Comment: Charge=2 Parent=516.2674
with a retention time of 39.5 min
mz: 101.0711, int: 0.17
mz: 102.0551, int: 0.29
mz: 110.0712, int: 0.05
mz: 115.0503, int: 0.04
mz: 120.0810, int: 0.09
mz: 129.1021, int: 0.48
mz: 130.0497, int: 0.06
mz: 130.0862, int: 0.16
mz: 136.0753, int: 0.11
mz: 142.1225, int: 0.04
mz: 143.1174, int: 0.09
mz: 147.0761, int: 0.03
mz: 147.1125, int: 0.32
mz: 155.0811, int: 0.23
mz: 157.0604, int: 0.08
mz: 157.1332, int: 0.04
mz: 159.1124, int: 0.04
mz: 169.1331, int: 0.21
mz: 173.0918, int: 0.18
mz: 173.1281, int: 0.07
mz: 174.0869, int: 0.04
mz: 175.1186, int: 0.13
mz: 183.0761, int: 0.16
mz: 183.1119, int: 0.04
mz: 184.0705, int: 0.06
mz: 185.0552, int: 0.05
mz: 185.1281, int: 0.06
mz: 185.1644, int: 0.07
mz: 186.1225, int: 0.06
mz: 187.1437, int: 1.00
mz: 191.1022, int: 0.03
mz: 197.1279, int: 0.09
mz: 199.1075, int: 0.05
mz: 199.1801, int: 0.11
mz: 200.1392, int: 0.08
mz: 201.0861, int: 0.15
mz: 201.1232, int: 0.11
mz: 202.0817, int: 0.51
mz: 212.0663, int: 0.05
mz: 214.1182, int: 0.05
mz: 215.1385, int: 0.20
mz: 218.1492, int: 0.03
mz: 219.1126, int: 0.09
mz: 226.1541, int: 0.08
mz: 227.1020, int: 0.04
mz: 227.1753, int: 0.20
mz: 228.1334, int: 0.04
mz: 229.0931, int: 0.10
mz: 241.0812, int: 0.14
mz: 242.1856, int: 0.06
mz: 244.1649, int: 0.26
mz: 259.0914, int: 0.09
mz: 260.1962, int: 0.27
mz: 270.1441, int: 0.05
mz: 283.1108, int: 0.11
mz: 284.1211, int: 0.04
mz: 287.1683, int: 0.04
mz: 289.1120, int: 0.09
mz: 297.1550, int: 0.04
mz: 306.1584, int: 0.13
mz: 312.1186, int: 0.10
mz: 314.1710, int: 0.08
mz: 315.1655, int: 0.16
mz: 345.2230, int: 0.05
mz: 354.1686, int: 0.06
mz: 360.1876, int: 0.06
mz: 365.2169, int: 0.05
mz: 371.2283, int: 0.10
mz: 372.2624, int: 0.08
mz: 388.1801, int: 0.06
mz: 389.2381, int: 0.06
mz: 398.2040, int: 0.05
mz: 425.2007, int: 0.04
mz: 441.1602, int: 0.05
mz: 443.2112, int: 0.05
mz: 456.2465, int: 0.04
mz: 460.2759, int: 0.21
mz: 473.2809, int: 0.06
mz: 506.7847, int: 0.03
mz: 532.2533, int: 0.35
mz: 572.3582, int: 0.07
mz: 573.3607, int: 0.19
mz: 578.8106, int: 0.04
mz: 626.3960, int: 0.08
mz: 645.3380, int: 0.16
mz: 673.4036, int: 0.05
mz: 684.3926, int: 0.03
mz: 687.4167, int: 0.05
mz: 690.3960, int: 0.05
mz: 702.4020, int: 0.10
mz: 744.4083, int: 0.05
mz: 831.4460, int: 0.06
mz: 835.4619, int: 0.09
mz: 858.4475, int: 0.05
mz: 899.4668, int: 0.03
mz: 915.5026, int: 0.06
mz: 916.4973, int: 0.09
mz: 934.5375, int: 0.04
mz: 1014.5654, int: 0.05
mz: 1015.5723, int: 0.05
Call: EAEELAELK, 0.99
Chemical formula: C44H74N10O18 | Intensity explained: 28% | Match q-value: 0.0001 | Protein's organism: Drosophila melanogaster | Residues the ladder does not order: E1-A2
Identified fragments: a1 at 102.06, y1-H2O at 129.10, y1-NH3 at 130.09, y1 at 147.11, a2 at 173.09, b2-H2O at 183.08, b2 at 201.09, y2-H2O at 242.19, y2 at 260.20, b3-H2O at 312.12, int. ELA at 314.17, y3-H2O at 371.23, y3 at 389.24, b4-H2O at 441.16, int. AEEL at 443.21, y4 at 460.28, y5 at 573.36, y6-H2O at 684.39, y6 at 702.40, y7 at 831.45

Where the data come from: Sample from Drosophila melanogaster. The protease here was trypsin. The instrument in this experiment was Q Exactive; ions were fragmented by HCD.